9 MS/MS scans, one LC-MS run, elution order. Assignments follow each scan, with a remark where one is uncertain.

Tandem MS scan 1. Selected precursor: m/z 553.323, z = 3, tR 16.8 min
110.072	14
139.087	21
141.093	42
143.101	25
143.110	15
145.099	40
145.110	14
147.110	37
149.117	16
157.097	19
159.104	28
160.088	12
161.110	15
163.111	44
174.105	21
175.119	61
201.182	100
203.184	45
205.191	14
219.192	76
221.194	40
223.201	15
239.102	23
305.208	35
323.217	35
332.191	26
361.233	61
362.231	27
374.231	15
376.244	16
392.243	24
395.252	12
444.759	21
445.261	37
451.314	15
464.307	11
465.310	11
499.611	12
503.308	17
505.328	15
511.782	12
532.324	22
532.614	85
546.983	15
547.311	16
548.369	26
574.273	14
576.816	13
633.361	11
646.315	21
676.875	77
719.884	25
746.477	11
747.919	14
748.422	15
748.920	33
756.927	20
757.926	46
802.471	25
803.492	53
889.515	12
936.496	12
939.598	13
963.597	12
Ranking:
* [iTRAQ8plex]-SITQSDNK[iTRAQ8plex]R selected as M+1 - 0.30
Fragment ions:
y1: 175.119
y3 2+: 361.233
y7 2+: 576.816
y8 2+: 633.361
b1: 392.243
b2: 505.328
b6: 936.496
p-H2O 3+: 546.983
p-NH3 3+: 547.311

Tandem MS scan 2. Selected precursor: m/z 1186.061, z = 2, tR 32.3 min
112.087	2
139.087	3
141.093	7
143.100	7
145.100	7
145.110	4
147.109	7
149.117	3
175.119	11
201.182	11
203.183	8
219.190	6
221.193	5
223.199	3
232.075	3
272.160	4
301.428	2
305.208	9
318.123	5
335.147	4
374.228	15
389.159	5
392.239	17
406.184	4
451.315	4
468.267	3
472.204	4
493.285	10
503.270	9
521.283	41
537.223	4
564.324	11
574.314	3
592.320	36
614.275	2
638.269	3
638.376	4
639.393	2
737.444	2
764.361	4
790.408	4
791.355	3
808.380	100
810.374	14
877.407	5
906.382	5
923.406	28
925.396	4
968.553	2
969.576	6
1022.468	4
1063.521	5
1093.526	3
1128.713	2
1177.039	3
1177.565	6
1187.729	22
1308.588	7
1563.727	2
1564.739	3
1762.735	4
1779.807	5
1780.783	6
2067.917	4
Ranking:
* [iTRAQ8plex]-SEAPTTGDNTAVN[Deamidated]GLTMAC[Carbamidomethyl]R - 0.99
Intensity explained: 68%
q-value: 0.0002
Residues whose order the peaks leave open: P4-T5, T6-D8, G14-L15
Fragment ions:
y1: 175.119
y2: 335.147
y3: 406.184
y4: 537.223
y5: 638.269
y7: 808.380
y8: 923.406
y9: 1022.468
y10: 1093.526
y12: 1308.588
y15 2+: 791.355
y17: 1779.807
b1: 392.239
b2: 521.283
b3: 592.320
b5: 790.408
b8: 1063.521
b9: 1177.565
b13: 1563.727
y2-NH3: 318.123
y3-NH3: 389.159
y8-NH3: 906.382
y17-NH3: 1762.735
b2-H2O: 503.270
b3-H2O: 574.314
a2: 493.285
a3: 564.324
p-H2O 2+: 1177.039
int AC[Carbamidomethyl]: 232.075
int TAV: 272.160
int PTTGD: 472.204
imm R-NH3: 112.087
whole tag: 305.208
b13 iso1: 1564.739

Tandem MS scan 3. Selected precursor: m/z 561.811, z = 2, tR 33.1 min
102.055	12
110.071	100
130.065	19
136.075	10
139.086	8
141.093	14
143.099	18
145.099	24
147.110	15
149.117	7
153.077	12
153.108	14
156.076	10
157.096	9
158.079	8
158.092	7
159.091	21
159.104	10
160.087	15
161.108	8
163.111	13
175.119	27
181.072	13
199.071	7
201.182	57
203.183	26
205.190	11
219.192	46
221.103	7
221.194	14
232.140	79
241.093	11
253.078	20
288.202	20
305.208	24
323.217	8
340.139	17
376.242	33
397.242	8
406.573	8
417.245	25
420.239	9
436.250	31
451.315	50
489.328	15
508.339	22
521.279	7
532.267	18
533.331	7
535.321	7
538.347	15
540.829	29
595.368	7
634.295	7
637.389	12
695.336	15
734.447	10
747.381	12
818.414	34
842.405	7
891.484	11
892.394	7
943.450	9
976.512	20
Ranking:
* [iTRAQ8plex]-ALWTDGR - 0.95
Intensity explained: 15%
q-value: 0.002
Termini: one end was not made by the enzyme
Residues whose order the peaks leave open: W3-D5
Fragment ions:
y1: 175.119
y2: 232.140
y5: 634.295
y6: 747.381
b2: 489.328
b5: 891.484
y1-NH3: 158.092
imm W: 159.091

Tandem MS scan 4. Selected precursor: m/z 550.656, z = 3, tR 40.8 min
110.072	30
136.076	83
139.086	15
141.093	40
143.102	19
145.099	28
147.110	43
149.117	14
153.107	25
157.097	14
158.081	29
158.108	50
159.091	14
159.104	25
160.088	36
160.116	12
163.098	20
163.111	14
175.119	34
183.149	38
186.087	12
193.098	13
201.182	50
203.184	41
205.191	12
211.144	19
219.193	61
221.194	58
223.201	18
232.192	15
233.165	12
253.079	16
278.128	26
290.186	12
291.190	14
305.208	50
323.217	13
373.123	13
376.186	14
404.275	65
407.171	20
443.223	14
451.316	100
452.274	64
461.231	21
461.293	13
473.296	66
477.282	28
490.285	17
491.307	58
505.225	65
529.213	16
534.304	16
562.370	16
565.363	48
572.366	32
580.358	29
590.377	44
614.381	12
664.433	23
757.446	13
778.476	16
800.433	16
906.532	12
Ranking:
* [iTRAQ8plex]-FLVNAGYEK[iTRAQ8plex] selected as M+1 - 0.99
Intensity explained: 21%
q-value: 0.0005
Residues whose order the peaks leave open: none
Fragment ions:
y1: 451.316
y2: 580.358
y4: 800.433
b1: 452.274
b2: 565.363
b3: 664.433
b4: 778.476
b6: 906.532
imm Y: 136.076

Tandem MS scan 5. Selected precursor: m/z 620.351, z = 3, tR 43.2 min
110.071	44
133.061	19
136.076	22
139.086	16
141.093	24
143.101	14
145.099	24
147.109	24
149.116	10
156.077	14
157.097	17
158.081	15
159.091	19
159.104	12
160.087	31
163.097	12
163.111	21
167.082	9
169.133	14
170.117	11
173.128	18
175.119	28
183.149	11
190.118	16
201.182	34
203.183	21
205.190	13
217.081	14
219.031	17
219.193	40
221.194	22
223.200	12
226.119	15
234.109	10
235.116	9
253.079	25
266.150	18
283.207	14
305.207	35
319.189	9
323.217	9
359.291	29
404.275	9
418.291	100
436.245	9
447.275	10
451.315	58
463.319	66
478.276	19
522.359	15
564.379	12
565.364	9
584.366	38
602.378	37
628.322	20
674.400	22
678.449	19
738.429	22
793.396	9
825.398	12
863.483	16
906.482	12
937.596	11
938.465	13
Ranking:
* HLNLPVFNSVSEAK[iTRAQ8plex] - 0.55
Fragment ions:
y1: 451.315
y2: 522.359
y4: 738.429
b4: 478.276
b6: 674.400
imm H: 110.071

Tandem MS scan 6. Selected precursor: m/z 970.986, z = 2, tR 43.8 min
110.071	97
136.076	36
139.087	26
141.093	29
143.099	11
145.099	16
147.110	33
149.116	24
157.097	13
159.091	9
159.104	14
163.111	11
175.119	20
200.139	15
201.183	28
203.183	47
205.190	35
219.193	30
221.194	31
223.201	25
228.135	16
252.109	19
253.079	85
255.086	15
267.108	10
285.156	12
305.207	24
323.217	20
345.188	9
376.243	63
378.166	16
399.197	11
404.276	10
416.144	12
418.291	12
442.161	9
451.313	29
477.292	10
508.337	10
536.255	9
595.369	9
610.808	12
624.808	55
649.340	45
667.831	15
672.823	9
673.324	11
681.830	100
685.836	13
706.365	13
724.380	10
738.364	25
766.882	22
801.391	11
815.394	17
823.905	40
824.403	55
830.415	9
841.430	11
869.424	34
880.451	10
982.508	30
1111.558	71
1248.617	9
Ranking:
* [iTRAQ8plex]-ATGDGYLEHNLGNIY - 0.99
Intensity explained: 54%
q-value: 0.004
Termini: one end was not made by the enzyme
Residues whose order the peaks leave open: G3-D4
Fragment ions:
y7: 830.415
b1: 376.243
b2: 477.292
b4: 649.340
b5: 706.365
b6: 869.424
b7: 982.508
b8: 1111.558
b9: 1248.617
b9 2+: 624.808
b10 2+: 681.830
b11 2+: 738.364
b12 2+: 766.882
b13 2+: 823.905
b14 2+: 880.451
b10-H2O 2+: 672.823
b10-NH3 2+: 673.324
b13-NH3 2+: 815.394
a6: 841.430
int NL-CO: 200.139
int NL: 228.135
int HN: 252.109
int EH: 267.108
int NLG: 285.156
int NLGN: 399.197
imm H: 110.071
imm Y: 136.076
b13 2+ iso1: 824.403

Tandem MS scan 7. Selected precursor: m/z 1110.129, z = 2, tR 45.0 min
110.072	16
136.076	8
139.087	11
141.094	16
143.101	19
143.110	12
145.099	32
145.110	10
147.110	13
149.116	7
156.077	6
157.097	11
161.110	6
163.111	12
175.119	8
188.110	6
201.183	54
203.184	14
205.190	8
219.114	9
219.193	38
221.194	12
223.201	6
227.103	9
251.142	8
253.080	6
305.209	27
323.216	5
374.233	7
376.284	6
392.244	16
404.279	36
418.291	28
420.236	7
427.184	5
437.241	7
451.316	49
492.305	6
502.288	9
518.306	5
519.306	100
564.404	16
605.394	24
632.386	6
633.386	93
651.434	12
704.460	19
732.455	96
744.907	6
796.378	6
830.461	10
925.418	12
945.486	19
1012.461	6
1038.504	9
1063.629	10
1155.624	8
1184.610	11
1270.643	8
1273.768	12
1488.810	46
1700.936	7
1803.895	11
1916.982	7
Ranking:
* [iTRAQ8plex]-VDPVDDPLPESVSLK[iTRAQ8plex] selected as M+1 - 0.99
Intensity explained: 26%
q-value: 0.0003
Residues whose order the peaks leave open: P3-D5, P7-L8, P9-V12
Fragment ions:
y1: 451.316
y2: 564.404
y3: 651.434
y7: 1063.629
y9: 1273.768
b1: 404.279
b2: 519.306
b5: 830.461
b6: 945.486
b8: 1155.624
a1: 376.284
int DPVD: 427.184
int PLPE: 437.241

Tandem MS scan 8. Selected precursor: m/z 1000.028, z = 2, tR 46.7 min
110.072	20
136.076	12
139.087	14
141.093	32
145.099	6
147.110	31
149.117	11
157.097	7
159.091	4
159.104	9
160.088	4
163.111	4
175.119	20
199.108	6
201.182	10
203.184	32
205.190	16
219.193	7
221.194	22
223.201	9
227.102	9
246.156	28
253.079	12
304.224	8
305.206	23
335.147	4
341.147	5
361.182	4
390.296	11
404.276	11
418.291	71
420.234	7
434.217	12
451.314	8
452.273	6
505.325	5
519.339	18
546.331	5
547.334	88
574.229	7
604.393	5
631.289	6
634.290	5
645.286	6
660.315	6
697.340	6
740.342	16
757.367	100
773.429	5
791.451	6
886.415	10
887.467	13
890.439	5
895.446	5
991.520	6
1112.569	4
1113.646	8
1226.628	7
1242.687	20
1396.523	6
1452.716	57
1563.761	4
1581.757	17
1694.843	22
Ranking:
* [iTRAQ8plex]-LEPENILEPPEVC[Carbamidomethyl]R - 0.99
Intensity explained: 54%
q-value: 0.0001
Termini: one end was not made by the enzyme
Residues whose order the peaks leave open: P3-E4, P10-E11
Fragment ions:
y1: 175.119
y2: 335.147
y3: 434.217
y5: 660.315
y6: 757.367
y7: 886.415
y9: 1112.569
y10: 1226.628
y12: 1452.716
y13: 1581.757
b1: 418.291
b2: 547.334
b4: 773.429
b5: 887.467
b7: 1113.646
b8: 1242.687
y6-NH3: 740.342
y13-H2O: 1563.761
a1: 390.296
a2: 519.339
p-NH3 2+: 991.520
int EP-CO: 199.108
int EP: 227.102
int PEN: 341.147

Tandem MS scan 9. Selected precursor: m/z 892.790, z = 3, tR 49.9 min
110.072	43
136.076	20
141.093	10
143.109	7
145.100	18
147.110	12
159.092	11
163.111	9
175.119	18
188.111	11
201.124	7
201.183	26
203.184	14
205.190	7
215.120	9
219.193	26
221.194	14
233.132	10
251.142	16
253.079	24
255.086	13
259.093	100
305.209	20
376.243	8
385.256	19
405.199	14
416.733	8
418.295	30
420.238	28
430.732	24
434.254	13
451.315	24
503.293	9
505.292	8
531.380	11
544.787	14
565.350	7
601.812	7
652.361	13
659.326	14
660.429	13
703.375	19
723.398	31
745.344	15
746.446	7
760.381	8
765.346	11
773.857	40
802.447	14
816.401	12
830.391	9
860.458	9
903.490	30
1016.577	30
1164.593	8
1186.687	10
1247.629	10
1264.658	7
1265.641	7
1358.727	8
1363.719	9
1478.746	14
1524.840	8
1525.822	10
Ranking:
* [iTRAQ8plex]-EAFAHLDNDGDGILTVAELQSR selected as M+1 - 0.99
Intensity explained: 38%
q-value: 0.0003
Residues whose order the peaks leave open: L6-D7, G10-D11, A17-E18, L19-S21
Fragment ions:
y1: 175.119
y4: 503.293
y6: 703.375
y7: 802.447
y8: 903.490
y9: 1016.577
y11: 1186.687
y13: 1358.727
b1: 434.254
b2: 505.292
b3: 652.361
b4: 723.398
b5: 860.458
b5 2+: 430.732
b7 2+: 544.787
b8 2+: 601.812
b9 2+: 659.326
b11 2+: 745.344
b12 2+: 773.857
b13 2+: 830.391
b12-NH3 2+: 765.346
imm H: 110.072

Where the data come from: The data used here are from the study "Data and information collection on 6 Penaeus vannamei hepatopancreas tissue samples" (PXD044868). Taxonomy: Penaeus vannamei. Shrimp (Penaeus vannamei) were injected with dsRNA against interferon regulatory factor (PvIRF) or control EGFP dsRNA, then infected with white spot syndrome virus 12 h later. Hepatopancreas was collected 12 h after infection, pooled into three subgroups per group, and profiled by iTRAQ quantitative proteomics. Sample details: material: hepatopancreas; treatment: white spot syndrome virus infection; time: 12 h post infection. Proteins were subjected to digestion with trypsin. Recorded on Q Exactive HF.